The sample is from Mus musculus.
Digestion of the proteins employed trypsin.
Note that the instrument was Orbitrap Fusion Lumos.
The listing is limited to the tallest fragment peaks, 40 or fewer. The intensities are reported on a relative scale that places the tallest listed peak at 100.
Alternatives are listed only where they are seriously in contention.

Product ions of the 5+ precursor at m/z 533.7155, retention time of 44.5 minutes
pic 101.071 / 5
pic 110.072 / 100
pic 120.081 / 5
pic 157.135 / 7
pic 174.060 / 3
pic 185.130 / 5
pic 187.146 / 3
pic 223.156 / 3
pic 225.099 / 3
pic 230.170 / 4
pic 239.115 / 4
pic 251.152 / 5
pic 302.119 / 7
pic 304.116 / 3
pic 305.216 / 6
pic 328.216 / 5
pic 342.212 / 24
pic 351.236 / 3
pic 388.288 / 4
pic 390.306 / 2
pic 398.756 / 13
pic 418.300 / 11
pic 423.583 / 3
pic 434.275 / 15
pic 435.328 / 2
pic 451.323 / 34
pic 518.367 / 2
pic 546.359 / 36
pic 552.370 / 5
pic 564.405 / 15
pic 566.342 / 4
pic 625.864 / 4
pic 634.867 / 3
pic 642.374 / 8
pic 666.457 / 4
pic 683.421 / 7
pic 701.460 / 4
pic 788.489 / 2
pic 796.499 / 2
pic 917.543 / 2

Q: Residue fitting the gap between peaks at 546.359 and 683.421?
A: Measured gap 137.062 versus residue mass 137.059: a match to histidine (H).

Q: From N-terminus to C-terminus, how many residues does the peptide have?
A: 18 amino acid residues.

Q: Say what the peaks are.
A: y1 (451.323), y2 (564.405), y3 (701.460), y3 2+ (351.236), y4 (788.489), y5 (917.543), y7 2+ (566.342), y8 2+ (634.867), y8 3+ (423.583), b1 (418.300), b2 (546.359), b3 (683.421), b3 2+ (342.212), b4 (796.499), b4 2+ (398.756), b5 2+ (434.275), b9 2+ (642.374), y8-H2O 2+ (625.864), a1 (390.306), a2 (518.367), int. LA-CO (157.135), int. LA (185.130), int. HL-CO (223.156), int. SH (225.099), int. HT (239.115), int. HL (251.152), int. STD (304.116), immonium Q (101.071), immonium H (110.072), tag ion (305.216)

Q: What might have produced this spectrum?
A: [TMTpro]-LQHLALSTDIHTIESHIK[TMTpro] (prob. 99%)

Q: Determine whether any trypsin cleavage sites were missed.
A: There are none.

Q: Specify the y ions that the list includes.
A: y1, y2, y3, y4, y5, y7 and y8.

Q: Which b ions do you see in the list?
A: b1, b2, b3, b4, b5 and b9.